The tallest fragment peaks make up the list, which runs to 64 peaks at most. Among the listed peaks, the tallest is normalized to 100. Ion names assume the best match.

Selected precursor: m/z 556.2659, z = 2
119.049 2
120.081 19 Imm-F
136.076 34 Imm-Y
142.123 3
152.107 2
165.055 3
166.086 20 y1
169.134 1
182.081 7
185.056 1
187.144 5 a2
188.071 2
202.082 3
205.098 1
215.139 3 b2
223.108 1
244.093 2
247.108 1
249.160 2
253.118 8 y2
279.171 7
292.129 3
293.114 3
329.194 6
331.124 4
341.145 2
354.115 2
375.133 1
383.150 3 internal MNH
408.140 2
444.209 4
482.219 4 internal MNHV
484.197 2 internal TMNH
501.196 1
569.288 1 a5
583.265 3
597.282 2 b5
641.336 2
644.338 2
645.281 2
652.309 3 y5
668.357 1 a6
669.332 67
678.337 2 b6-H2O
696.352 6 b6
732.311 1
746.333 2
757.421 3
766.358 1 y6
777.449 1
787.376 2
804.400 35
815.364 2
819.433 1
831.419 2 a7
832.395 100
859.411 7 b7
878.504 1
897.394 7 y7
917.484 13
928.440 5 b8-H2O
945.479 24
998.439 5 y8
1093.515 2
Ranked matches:
#1 LTMNHVYSF: 0.99
Formula: C51H74N12O14S
Protein's organism: Homo sapiens
Measured neutral mass: 1110.517 Da

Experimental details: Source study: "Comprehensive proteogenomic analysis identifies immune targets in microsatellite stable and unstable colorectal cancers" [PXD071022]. Biological source: Homo sapiens. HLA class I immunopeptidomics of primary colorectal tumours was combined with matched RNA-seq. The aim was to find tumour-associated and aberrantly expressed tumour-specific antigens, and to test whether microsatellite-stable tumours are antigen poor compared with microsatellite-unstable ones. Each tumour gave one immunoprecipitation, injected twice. Recorded for this sample: material: primary tumor tissue (colon); clinical group: colorectal adenocarcinoma; extract: HLA class I peptides (W6/32 immunoprecipitation). Protease treatment was omitted before the peptides were measured. Tandem mass spectra were obtained on Orbitrap Ascend.